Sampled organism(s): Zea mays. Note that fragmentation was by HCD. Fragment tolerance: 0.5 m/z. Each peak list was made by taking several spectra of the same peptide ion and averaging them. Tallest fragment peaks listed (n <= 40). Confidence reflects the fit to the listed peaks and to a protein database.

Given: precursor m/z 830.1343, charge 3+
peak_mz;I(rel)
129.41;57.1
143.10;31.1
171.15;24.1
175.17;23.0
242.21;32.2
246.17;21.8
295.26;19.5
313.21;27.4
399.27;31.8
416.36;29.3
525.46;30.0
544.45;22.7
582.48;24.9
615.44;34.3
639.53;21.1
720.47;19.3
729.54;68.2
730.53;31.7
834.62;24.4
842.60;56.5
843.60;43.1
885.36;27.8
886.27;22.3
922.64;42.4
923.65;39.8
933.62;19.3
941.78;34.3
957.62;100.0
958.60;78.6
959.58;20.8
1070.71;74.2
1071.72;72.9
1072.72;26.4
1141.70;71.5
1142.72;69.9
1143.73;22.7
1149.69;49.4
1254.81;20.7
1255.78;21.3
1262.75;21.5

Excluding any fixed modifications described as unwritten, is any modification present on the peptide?
The answer is no.

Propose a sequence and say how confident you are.
AVLKIGPNEPSQLAIDLNAQGLAR (high, 99%)

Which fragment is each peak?
* 171.15 = b2
* 175.17 = y1
* 246.17 = y2
* 416.36 = y4
* 525.46 = b5
* 544.45 = y5
* 582.48 = b6
* 615.44 = y6
* 729.54 = y7
* 730.53 = y7 M+1
* 842.60 = y8
* 922.64 = b9
* 957.62 = y9
* 1070.71 = y10
* 1141.70 = y11
* 1254.81 = y12

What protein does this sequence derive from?
Fructose-bisphosphate aldolase, cytoplasmic isozyme (P08440), residues 145 to 168.